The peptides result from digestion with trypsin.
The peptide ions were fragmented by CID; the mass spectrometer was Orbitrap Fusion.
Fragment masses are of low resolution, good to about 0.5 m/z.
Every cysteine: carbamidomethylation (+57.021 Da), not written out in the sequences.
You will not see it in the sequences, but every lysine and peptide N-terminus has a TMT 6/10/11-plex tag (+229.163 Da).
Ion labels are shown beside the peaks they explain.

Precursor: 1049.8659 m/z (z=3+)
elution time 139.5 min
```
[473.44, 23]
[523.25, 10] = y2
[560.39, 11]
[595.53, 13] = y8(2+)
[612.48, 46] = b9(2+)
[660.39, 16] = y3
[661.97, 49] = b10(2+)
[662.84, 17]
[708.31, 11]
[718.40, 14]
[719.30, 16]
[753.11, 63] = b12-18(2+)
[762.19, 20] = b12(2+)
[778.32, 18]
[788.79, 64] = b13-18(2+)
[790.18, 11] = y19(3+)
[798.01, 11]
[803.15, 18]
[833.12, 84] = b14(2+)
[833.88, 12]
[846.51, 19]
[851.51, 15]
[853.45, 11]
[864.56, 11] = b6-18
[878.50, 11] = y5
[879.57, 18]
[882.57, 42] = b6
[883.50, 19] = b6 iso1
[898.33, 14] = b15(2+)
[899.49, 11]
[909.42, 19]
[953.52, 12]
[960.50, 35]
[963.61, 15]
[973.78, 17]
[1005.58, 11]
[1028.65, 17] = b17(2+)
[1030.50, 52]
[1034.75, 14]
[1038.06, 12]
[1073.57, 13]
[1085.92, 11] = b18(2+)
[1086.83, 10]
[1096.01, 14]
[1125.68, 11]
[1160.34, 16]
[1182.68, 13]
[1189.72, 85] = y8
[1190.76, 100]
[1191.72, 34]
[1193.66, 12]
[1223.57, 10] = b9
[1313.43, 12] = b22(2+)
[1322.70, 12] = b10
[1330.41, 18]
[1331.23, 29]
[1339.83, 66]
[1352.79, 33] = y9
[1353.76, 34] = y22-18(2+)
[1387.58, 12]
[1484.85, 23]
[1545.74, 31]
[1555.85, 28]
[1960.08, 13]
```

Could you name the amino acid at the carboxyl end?
K, lysine.

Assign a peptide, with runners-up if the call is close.
HGEEVTPEDVLSAAMYPDVFAHFK (prob. 99%)

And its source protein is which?
Pyruvate carboxylase, mitochondrial (PC, P11498), residues 998 to 1021.